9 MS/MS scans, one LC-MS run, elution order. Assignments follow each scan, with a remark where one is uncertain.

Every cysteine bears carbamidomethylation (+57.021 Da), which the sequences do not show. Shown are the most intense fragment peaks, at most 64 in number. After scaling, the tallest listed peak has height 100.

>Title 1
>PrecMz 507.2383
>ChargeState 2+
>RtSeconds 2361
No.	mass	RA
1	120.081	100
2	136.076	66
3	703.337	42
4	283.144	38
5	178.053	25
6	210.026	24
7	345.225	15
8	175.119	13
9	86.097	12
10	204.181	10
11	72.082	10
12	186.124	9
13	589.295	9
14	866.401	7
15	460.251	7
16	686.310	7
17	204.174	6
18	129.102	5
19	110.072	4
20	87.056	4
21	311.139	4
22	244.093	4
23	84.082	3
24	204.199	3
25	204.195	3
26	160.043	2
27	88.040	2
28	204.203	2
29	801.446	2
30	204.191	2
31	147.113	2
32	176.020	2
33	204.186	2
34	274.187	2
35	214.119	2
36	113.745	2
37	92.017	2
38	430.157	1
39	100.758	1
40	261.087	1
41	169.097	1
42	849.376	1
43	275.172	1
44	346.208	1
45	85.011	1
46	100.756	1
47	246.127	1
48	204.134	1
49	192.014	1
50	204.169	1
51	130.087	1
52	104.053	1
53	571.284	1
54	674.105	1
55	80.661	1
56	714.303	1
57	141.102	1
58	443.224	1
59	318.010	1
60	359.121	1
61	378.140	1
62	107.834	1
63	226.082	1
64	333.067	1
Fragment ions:
- 120.081: imm F
- 136.076: imm Y
- 703.337: y6
- 283.144: a2
- 345.225: y3
- 175.119: y1
- 72.082: imm V
- 589.295: y5
- 866.401: y7
- 460.251: y4
- 686.310: y6-NH3
- 87.056: imm N
- 311.139: b2
- 244.093: internal-NE
- 88.040: imm D
- 274.187: y2
- 430.157: internal-NEDA
- 849.376: y7-NH3
- 571.284: y5-H2O
- 443.224: y4-NH3
- 359.121: internal-NED
- 226.082: internal-NE-H2O
Interpretation: FYNEDAVR
Reliability: high, 99%
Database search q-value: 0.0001
Neutral mass: 1012.462 Da

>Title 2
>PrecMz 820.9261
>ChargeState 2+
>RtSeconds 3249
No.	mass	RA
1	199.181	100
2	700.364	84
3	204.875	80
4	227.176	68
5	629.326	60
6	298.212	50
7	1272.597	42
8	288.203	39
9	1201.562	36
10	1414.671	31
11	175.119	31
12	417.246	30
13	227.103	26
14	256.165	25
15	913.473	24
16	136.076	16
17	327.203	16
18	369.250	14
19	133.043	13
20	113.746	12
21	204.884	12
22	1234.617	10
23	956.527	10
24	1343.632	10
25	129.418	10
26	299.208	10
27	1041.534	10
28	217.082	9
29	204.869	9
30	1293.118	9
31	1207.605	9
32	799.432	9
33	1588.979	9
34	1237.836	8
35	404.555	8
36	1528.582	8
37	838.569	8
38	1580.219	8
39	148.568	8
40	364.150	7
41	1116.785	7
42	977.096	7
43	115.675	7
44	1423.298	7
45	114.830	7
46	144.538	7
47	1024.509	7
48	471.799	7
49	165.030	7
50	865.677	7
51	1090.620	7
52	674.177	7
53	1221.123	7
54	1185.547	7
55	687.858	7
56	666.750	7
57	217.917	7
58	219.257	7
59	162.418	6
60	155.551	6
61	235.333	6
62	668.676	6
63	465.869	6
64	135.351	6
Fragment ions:
- 199.181: a2
- 700.364: y6
- 227.176: b2
- 629.326: y5
- 298.212: b3
- 1272.597: y11
- 288.203: y2
- 1201.562: y10
- 1414.671: y13
- 175.119: y1
- 417.246: y3
- 256.165: internal-IAA
- 913.473: y8
- 327.203: internal-IAAA
- 369.250: b4
- 133.043: imm C(cam)
- 1343.632: y12
- 1041.534: y9
- 799.432: y7
- 1024.509: y9-NH3
Interpretation: IIAAACQNVAPDEIR
Reliability: high, 99%
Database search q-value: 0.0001
Neutral mass: 1639.838 Da

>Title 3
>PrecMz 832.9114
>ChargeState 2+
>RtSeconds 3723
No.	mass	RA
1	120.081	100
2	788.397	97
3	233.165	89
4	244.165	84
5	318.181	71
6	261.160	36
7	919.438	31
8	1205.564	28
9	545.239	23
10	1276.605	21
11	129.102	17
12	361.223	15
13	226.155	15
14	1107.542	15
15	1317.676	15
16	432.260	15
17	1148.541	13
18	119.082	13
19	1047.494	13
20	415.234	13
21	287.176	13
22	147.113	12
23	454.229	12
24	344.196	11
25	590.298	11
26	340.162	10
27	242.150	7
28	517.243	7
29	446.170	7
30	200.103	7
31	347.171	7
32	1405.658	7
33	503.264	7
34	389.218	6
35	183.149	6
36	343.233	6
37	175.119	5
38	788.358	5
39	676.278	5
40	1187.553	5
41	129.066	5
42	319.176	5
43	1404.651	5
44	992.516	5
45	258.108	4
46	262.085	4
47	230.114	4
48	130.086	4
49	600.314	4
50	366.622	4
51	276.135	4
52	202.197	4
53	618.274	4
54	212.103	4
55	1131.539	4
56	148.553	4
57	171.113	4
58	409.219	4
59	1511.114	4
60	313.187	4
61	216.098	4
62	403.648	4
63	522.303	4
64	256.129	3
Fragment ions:
- 120.081: imm F
- 788.397: y7
- 233.165: a2
- 244.165: y2
- 318.181: b3
- 261.160: b2
- 919.438: y8
- 1205.564: y11
- 545.239: internal-PTSCV
- 1276.605: y12
- 129.102: y1-H2O
- 361.223: a4
- 226.155: y2-H2O
- 1148.541: y10
- 1047.494: y9
- 147.113: y1
- 590.298: y5
- 242.150: internal-LGA
- 200.103: internal-GAA
- 1405.658: y14 isotope
- 503.264: y4
- 389.218: b4
- 343.233: y3
- 1187.553: y11-H2O
- 129.066: internal-GA
- 1404.651: y14
- 230.114: internal-TQ
- 130.086: y1-NH3
- 600.314: b7-H2O
- 212.103: internal-TQ-H2O
- 171.113: internal-LG
- 313.187: internal-LGAA
Interpretation: FLGAAGTQMPTSCVPK
Reliability: high, 99%
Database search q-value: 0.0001
Neutral mass: 1663.808 Da
Apparently also in the isolation window: TCSPIDNENIIYAR (2+, m/z 833.40): y1 175.119, b2 262.085, y3 409.219, b4 446.170, y4 522.303, y8 992.516, y9 1107.542, y11 1317.676

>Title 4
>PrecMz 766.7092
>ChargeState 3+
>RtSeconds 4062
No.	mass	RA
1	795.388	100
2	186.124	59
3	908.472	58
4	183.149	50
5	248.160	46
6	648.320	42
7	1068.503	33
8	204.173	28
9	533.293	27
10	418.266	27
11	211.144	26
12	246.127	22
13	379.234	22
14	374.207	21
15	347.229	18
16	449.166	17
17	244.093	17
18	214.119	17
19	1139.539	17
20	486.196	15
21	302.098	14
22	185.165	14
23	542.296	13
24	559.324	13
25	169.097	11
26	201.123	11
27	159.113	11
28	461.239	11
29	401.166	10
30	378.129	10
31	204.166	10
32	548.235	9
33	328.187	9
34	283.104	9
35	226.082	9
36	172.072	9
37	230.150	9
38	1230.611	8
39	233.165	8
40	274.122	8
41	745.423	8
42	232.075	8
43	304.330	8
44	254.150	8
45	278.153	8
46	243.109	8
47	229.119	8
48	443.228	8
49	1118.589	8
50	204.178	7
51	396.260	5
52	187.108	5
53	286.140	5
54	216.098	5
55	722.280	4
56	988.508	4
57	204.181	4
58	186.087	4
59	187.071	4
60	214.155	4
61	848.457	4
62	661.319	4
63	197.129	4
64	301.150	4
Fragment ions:
- 795.388: y7
- 186.124: b2
- 908.472: y8
- 183.149: internal-PI-CO
- 248.160: y2
- 648.320: y6
- 1068.503: y9
- 533.293: y5
- 418.266: y4
- 211.144: internal-PI
- 246.127: internal-CL-CO
- 379.234: b4-NH3
- 374.207: internal-PIY
- 347.229: y3
- 449.166: internal-FDDA
- 244.093: internal-NE
- 214.119: internal-VN
- 1139.539: y10
- 302.098: internal-DDA
- 542.296: b5-NH3
- 559.324: b5
- 169.097: b2-NH3
- 201.123: y4-NH3++
- 159.113: internal-SV-CO
- 461.239: internal-PIYS
- 401.166: internal-DDAV
- 378.129: internal-FDD
- 226.082: internal-NE-H2O
- 172.072: internal-GN
- 230.150: y2-H2O
- 1230.611: b12
- 274.122: internal-CL
- 745.423: b7
- 232.075: internal-AC
- 243.109: internal-GNA
- 396.260: b4
- 187.108: internal-SV
- 286.140: internal-DAV
- 216.098: internal-NE-CO
- 988.508: b9
- 186.087: internal-NA
- 187.071: internal-EG
- 301.150: internal-SVN
Interpretation: GKPIYSVNEGNACLFDDAVTK
Reliability: high, 99%
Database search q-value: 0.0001
Neutral mass: 2297.106 Da

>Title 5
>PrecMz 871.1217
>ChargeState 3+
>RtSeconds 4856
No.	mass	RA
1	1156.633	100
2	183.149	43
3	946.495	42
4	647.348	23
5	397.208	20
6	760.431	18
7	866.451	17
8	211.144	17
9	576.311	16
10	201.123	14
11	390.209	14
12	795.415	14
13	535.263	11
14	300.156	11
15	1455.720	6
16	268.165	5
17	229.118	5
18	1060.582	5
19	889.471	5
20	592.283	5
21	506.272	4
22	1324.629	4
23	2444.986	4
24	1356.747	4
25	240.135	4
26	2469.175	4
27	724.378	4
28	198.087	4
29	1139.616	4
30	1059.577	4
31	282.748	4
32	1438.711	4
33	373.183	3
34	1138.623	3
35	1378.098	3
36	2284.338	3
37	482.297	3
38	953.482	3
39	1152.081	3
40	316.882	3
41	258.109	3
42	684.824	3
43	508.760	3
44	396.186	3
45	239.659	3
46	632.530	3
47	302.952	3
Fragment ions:
- 1156.633: y11
- 183.149: internal-LP-CO
- 946.495: y9
- 647.348: y6
- 397.208: internal-PIGE
- 760.431: y7
- 866.451: b9
- 211.144: internal-LP
- 576.311: y5
- 201.123: internal-SL
- 390.209: y3
- 795.415: b8
- 535.263: b6
- 300.156: internal-IGE
- 1455.720: b15
- 268.165: internal-PIG
- 889.471: y8
- 506.272: internal-PSHAI
- 1324.629: b14-H2O
- 1356.747: y13
- 240.135: b3
- 1059.577: y10
- 373.183: y3-NH3
- 1138.623: y11-H2O
- 953.482: b10
Interpretation: AAPSHAIFASNTSSLPIGEIASVTNR
Reliability: high, 99%
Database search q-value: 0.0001
Neutral mass: 2610.343 Da

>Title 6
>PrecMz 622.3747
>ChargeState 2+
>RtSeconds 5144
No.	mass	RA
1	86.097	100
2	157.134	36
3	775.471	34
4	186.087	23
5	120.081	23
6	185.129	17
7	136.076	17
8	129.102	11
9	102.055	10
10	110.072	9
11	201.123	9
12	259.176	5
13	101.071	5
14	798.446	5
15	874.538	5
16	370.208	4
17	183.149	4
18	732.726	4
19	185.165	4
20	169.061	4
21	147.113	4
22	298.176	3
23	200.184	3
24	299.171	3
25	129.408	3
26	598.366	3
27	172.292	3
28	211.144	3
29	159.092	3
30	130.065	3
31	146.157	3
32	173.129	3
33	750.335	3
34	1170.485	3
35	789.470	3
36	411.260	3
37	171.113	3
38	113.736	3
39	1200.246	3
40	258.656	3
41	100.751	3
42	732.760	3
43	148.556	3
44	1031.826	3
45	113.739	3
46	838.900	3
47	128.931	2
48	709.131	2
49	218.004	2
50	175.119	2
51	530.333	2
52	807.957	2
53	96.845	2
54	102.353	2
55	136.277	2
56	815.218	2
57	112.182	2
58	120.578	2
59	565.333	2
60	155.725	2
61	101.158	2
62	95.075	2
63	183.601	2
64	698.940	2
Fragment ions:
- 86.097: imm L/I
- 157.134: a2
- 775.471: y7
- 186.087: internal-GQ
- 120.081: imm F
- 185.129: b2
- 129.102: y1-H2O
- 201.123: y2-NH3
- 101.071: imm Q
- 874.538: y8
- 370.208: b4
- 183.149: internal-PL-CO
- 147.113: y1
- 298.176: internal-PLS
- 299.171: internal-LGQ
- 211.144: internal-PL
- 411.260: internal-PLSL
- 171.113: internal-LG
- 565.333: y5
Interpretation: ALGQVPLSLFAK
Reliability: fairly high, 90%
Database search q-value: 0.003
Neutral mass: 1242.735 Da

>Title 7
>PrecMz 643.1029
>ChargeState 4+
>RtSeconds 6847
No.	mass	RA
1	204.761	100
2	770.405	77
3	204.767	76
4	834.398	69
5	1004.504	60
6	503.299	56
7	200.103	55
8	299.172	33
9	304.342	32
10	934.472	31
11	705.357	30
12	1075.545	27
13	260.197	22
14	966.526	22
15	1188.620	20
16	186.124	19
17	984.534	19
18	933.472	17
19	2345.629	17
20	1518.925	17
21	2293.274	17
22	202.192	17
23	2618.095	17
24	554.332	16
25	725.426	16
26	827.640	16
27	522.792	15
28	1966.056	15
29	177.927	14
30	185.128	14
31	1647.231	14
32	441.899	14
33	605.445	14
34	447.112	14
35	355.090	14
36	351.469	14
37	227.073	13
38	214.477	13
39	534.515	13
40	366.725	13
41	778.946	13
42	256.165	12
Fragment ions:
- 770.405: b8
- 834.398: y7
- 1004.504: y9
- 503.299: y4
- 299.172: internal-VAQ
- 705.357: y6
- 1075.545: y10
- 260.197: y2
- 966.526: b10-H2O
- 1188.620: y11
- 984.534: b10
- 933.472: y8
- 554.332: b6
- 256.165: internal-LAA
Interpretation: ASGKPITDLTVAQVLAAVESDGWLK
Reliability: fairly high, 90%
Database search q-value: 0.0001
Neutral mass: 2568.382 Da

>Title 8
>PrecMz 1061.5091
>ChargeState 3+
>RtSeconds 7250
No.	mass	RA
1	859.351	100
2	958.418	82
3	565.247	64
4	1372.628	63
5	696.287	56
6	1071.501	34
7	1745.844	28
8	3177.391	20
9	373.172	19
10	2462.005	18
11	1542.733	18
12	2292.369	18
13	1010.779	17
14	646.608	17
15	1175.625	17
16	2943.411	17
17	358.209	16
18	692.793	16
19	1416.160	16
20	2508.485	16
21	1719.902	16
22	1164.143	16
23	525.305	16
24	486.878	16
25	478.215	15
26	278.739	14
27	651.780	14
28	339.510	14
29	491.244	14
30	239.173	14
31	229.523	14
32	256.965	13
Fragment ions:
- 859.351: y7
- 958.418: y8
- 565.247: y5
- 1372.628: y12
- 696.287: y6
- 1071.501: y9
- 373.172: y3-H2O
- 1542.733: y14
- 358.209: b3
- 478.215: y4
Interpretation: TKQEIFDEFSNVTTGLSDVIVYMSSEDK
Reliability: fairly high, 90%
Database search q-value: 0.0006
Neutral mass: 3181.505 Da

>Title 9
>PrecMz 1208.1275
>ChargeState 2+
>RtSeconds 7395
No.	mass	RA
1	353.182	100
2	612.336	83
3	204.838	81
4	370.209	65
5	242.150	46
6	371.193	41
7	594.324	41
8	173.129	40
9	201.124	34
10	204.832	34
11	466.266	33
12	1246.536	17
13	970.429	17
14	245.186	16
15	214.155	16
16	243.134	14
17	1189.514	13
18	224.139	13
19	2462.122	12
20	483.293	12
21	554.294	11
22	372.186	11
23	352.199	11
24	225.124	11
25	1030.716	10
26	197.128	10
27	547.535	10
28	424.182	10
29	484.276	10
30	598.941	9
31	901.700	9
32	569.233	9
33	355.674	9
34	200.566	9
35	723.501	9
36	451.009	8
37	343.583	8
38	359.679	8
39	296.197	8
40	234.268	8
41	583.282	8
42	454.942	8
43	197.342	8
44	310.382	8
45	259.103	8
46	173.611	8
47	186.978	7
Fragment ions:
- 353.182: b3-NH3
- 612.336: b5
- 370.209: b3
- 242.150: b2
- 371.193: internal-QLE
- 594.324: b5-H2O
- 173.129: internal-LS-CO
- 201.124: internal-LS
- 466.266: b4-NH3
- 245.186: y2
- 214.155: a2
- 243.134: internal-LE
- 224.139: b2-H2O
- 483.293: b4
- 372.186: internal-LSNG
- 352.199: b3-H2O
- 225.124: b2-NH3
- 484.276: internal-LQLE
- 259.103: internal-SNG
Interpretation: QLQLEPDGTGLSCSLSNGLLSLL
Reliability: low, 60%
Neutral mass: 2414.240 Da

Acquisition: Enzyme: trypsin. MS used: Q Exactive.